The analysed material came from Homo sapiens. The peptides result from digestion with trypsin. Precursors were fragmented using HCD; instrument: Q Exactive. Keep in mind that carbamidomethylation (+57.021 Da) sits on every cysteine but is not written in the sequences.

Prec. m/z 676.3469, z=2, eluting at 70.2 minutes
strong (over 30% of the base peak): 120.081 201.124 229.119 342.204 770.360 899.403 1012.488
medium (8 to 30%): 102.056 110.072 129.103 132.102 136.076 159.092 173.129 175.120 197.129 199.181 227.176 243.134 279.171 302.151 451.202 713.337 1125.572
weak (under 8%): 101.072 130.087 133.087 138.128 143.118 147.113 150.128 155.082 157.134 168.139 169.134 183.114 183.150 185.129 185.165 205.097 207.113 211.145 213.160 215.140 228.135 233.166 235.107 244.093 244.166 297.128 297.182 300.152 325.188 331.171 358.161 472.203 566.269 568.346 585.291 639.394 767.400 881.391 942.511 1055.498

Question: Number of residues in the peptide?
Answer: Residue count: 12.

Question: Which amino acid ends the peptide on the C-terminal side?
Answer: It is leucine or isoleucine (L/I).

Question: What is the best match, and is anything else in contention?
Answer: DIENLKDASSFL
Probability correct: 99%
Lower-ranked matches: none found

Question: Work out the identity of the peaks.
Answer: immonium E at 102.056; immonium F at 120.081; y1 at 132.102; a2 at 201.124; b2 at 229.119; y2 at 279.171; b3 at 358.161; b4 at 472.203; b5 at 585.291; y7 at 767.400; b10-H2O at 1055.498

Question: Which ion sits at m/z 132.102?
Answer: The annotation at m/z 132.102 is y1, which stands for the last residue (L), charge 1+.

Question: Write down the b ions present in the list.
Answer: b2, b3, b4 and b5.